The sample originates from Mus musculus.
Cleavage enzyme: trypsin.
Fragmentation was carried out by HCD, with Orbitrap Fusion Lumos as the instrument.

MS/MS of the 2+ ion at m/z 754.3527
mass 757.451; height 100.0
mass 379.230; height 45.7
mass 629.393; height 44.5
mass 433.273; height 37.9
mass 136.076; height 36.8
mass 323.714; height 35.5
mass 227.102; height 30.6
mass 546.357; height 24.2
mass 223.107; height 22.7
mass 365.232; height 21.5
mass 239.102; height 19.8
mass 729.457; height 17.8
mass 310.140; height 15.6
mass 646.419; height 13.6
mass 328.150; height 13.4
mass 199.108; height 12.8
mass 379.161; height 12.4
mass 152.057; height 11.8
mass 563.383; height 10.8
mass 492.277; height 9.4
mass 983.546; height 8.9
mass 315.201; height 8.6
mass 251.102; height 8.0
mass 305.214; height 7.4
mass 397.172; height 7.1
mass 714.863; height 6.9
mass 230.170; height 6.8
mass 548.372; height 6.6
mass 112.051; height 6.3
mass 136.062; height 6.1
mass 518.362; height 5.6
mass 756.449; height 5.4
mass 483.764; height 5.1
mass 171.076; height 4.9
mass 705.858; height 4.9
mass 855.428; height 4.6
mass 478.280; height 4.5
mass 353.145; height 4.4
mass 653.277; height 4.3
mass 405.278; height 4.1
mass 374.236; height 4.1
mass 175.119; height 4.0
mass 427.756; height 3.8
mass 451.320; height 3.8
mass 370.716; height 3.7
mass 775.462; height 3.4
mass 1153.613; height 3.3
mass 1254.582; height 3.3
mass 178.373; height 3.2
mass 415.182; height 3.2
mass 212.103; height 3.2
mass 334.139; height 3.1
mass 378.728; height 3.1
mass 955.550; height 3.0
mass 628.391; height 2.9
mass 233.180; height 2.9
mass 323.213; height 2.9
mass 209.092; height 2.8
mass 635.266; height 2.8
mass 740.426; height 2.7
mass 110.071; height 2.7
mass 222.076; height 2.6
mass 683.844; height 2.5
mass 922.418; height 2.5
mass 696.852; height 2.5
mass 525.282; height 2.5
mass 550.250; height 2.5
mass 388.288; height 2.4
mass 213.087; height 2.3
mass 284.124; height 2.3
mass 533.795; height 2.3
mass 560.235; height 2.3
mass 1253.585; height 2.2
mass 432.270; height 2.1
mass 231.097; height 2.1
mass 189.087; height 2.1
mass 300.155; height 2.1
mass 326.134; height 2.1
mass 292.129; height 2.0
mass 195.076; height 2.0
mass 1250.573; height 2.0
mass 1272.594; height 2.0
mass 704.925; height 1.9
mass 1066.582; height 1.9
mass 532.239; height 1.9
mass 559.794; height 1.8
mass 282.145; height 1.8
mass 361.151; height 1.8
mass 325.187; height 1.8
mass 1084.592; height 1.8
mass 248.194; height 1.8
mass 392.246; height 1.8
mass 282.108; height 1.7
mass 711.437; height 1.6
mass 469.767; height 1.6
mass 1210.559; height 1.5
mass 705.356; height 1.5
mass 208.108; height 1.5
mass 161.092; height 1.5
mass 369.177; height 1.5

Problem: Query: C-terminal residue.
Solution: G, glycine.

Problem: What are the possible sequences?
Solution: (+304.21)-QLT(+79.97)QPETSYG [very high, 99%]

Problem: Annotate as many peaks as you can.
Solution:
| m/z | ion |
|---|---|
| 239.102 | y2 |
| 326.134 | y3 |
| 653.277 | y6 |
| 433.273 | b1 |
| 546.357 | b2 |
| 855.428 | b4 |
| 635.266 | y6-H2O |
| 629.393 | b3-H3PO4 |
| 757.451 | b4-H3PO4 |
| 983.546 | b6-H3PO4 |
| 1084.592 | b7-H3PO4 |
| 405.278 | a1 |
| 518.362 | a2 |
| 310.140 | internal PET-H2O |
| 328.150 | internal PET |
| 415.182 | internal PETS |
| 136.076 | Imm-Y |
| 305.214 | tag ion |

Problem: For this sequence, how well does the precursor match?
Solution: Taking 754.3537 as the calculated m/z, the error equals -1.3 ppm.